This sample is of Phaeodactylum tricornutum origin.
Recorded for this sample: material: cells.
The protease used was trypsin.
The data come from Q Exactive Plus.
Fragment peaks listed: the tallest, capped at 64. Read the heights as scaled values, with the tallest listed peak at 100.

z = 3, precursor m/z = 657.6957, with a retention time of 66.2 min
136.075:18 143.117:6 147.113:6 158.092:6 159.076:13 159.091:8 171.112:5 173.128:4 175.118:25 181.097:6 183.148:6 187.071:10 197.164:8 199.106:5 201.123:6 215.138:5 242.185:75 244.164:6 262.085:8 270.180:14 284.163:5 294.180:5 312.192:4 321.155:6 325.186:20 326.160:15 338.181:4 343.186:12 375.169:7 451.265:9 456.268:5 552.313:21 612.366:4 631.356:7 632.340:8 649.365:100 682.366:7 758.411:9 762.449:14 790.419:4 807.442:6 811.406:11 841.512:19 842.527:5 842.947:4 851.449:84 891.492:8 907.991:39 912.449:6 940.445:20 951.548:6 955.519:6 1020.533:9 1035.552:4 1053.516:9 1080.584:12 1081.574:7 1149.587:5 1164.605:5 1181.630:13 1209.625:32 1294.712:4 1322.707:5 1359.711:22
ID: (cam)-VLWRPIEEELPTLYR [highly likely, 85%]
Theoretical neutral mass: 1970.0625 Da
Matched intensity: 73%
Peak assignments: 175.12 -> y1, 338.18 -> y2, 451.27 -> y3, 552.31 -> y4, 649.37 -> y5, 325.19 -> y5^2, 762.45 -> y6, 891.49 -> y7, 1020.53 -> y8, 1359.71 -> y11, 758.41 -> y12^2, 851.45 -> y13^2, 907.99 -> y14^2, 270.18 -> b2, 612.37 -> b4, 1080.58 -> b8, 1209.63 -> b9, 1322.71 -> b10, 158.09 -> y1-NH3, 321.16 -> y2-NH3, 631.36 -> y5-H2O, 632.34 -> y5-NH3, 242.19 -> a2, 1181.63 -> a9, 1294.71 -> a10, 171.11 -> PT-CO internal, 181.10 -> PT-H2O internal, 199.11 -> PT internal, 215.14 -> TL internal, 294.18 -> LPT-H2O internal, 312.19 -> LPT internal, 343.19 -> WR internal, 456.27 -> LWR internal, 136.08 -> Imm-Y, 159.09 -> Imm-W